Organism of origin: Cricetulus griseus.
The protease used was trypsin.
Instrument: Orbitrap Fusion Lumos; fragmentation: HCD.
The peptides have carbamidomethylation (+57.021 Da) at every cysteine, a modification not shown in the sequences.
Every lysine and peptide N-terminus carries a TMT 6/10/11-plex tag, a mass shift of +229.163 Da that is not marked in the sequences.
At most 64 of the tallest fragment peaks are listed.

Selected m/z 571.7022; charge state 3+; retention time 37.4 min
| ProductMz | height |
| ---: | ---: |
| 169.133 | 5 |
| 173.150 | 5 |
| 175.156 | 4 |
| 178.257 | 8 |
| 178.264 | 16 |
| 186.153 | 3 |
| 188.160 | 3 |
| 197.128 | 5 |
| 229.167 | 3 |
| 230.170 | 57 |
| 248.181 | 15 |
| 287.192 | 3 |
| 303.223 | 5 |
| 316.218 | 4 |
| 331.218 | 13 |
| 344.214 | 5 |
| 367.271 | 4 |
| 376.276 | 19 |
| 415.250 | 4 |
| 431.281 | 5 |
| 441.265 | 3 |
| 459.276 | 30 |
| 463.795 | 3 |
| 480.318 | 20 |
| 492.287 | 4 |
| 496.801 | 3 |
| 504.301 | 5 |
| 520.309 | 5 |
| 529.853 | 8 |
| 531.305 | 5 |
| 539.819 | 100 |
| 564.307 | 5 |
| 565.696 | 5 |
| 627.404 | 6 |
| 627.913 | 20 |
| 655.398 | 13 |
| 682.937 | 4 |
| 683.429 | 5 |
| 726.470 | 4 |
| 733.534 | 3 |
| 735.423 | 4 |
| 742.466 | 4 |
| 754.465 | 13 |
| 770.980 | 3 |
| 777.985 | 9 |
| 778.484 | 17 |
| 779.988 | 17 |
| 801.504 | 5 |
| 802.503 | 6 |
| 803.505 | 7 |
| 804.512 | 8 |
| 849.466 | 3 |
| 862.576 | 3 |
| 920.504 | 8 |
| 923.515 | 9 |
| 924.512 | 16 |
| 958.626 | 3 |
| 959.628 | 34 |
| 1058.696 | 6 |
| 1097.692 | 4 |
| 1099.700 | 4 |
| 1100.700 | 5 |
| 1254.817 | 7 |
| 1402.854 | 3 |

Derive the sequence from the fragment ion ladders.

The precursor's neutral mass is 1712.085 Da, given m/z 571.7022 and charge 3+.

y ladder as read from the C-terminus, with water plus a proton (19.018) as the base:
y1 376.276: +357.258 = K(+229.16)
y2 733.534: +357.258 = K(+229.16)
y3 862.576: +129.042 = E
y4 959.628: +97.052 = P
y5 1058.696: +99.068 = V
y7 1254.817: +196.121 = a gap that fits P + V (order open)
Delta (MH+ - last y): 458.28 = a gap that fits Q + T, after taking off the terminal +229.16 (order open)

The b ladder begins at 1.007 (a proton) and is read from the N-terminus:
b1 331.218: +330.211 = T with the terminal +229.16
b2 459.276: +128.058 = Q
b4 655.398: +196.122 = a gap that fits P + V (order open)
b5 754.465: +99.067 = V

The steps fix TQ[gap 196.122]VPEKK, where a mass stands for residues that they leave open.

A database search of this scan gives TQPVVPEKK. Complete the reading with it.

196.122 Da is PV, whose residues add up to 196.121.
Its calculated mass is 1712.080 Da, and the precursor gives 1712.085.

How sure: firm
Fragment matches: y1 (376.276) | y2 (733.534) | y2^2 (367.271) | y3 (862.576) | y4 (959.628) | y4^2 (480.318) | y5 (1058.696) | y5^2 (529.853) | y7 (1254.817) | y7^2 (627.913) | b1 (331.218) | b2 (459.276) | b4 (655.398) | b5 (754.465) | y8-H2O^2 (682.937) | y8-NH3^2 (683.429) | b2-H2O (441.265) | a1 (303.223) | a2 (431.281) | a4 (627.404) | a5 (726.470) | parent-H2O^3 (565.696) | cleaved tag (230.170)